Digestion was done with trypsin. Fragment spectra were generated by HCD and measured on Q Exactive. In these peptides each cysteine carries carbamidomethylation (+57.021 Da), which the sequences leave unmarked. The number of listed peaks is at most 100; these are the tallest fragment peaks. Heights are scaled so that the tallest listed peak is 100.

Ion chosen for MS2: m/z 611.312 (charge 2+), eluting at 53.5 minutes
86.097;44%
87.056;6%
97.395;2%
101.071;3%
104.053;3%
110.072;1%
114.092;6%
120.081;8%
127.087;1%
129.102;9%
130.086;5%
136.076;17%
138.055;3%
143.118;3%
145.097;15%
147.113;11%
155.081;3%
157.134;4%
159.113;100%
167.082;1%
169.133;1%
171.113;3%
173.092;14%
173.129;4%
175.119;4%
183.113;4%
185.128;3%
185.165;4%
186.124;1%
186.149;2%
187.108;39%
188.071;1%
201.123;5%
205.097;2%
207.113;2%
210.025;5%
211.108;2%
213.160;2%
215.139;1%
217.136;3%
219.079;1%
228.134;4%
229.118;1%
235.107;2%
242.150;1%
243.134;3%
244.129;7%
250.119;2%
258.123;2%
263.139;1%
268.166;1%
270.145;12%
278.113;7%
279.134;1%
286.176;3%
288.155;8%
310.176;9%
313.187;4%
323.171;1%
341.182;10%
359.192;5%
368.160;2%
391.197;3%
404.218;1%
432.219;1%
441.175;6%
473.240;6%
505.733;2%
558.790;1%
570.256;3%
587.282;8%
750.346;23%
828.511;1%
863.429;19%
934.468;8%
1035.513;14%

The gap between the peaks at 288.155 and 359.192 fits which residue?
The interval measures 71.037 and matches alanine (A), residue mass 71.037.

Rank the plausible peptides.
SVTAIYNYYK
Reliability: 0.99

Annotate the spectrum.
- 86.10: immonium L/I
- 87.06: immonium N
- 129.10: y1-H2O
- 130.09: y1-NH3
- 136.08: immonium Y
- 145.10: int TA-CO
- 147.11: y1
- 155.08: int TA-H2O
- 157.13: int AI-CO
- 159.11: a2
- 173.09: int TA
- 173.13: int VT-CO
- 183.11: int VT-H2O
- 185.13: int AI
- 187.11: b2
- 201.12: int VT
- 250.12: int YN-CO
- 268.17: int TAI-H2O
- 270.15: b3-H2O
- 278.11: int YN
- 286.18: int TAI
- 288.16: b3
- 310.18: y2
- 341.18: b4-H2O
- 359.19: b4
- 391.20: int IYN
- 432.22: y6²⁺
- 441.18: int YNY
- 473.24: y3
- 558.79: y9-H2O²⁺
- 570.26: y4-NH3
- 587.28: y4
- 750.35: y5
- 863.43: y6
- 934.47: y7
- 1035.51: y8